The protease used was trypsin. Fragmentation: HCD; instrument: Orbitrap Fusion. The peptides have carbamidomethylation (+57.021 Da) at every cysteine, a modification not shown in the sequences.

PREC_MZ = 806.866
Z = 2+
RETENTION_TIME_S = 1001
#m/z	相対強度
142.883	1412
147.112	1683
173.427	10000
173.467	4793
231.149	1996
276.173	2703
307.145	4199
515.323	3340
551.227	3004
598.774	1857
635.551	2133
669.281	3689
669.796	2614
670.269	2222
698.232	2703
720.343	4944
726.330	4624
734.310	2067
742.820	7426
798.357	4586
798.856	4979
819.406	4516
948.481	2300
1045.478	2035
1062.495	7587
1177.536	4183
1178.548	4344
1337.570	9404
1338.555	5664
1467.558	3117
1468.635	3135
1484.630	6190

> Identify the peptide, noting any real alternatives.
1) KFCDNEVREQCK, confident, 99%

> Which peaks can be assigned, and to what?
y(1) (147.11), b(2) (276.17), y(2) (307.15), b(4) (551.23), y(10) 2+ (669.28), y(5) (720.34), y(11)-NH3 2+ (734.31), y(11) 2+ (742.82), precursor-NH3 2+ (798.36), precursor-NH3 2+ iso1 (798.86), y(6) (819.41), y(8)-NH3 (1045.48), y(8) (1062.50), y(9) (1177.54), b(9) (1178.55), y(10) (1337.57), y(11) (1484.63)

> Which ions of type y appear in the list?
y1, y2, y5, y6, y8, y9, y10 and y11.

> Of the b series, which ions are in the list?
b2, b4 and b9.

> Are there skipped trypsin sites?
Number missed: 2, directly after K1 and R8.

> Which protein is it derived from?
Acyl-CoA dehydrogenase, C-terminal domain protein (acdA, D5REL3), residues 18 to 29.